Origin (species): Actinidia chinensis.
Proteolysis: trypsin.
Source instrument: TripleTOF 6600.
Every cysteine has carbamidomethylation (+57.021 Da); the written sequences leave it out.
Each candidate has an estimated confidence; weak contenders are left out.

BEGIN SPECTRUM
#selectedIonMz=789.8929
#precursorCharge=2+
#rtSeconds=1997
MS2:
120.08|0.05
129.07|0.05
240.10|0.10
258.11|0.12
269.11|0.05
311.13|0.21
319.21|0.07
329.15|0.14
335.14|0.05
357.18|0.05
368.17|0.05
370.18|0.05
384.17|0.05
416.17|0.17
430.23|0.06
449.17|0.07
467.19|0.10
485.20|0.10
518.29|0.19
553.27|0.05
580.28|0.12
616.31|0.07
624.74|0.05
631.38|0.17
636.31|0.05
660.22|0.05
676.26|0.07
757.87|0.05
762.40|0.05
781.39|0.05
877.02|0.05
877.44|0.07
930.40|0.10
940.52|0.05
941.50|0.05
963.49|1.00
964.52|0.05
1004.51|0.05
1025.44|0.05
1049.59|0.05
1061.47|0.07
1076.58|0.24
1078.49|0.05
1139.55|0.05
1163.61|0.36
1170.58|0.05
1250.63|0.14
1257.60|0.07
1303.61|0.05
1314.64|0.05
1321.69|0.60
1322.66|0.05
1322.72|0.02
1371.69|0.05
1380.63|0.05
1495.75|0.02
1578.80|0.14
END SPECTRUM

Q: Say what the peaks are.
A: 518.29 -> y5, 631.38 -> y6 +I, 762.40 -> y7 +M, 963.49 -> y9 +SN, 1076.58 -> y10 +I, 1163.61 -> y11 +S, 1250.63 -> y12 +S, 1321.69 -> y13 +A, 258.11 -> b2 +EQ, 329.15 -> b3 +A, 416.17 -> b4 +S, 616.31 -> b6 +SI, 1061.47 -> b10, 430.23 -> y4-17, 240.10 -> b2-18, 311.13 -> b3-18, 485.20 -> b5-18, 930.40 -> b9-18, 781.39 -> prec-17^2

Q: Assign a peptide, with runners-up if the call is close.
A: EQASSISNMIAQATK (99%)

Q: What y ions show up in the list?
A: y5, y6, y7, y9, y10, y11, y12 and y13.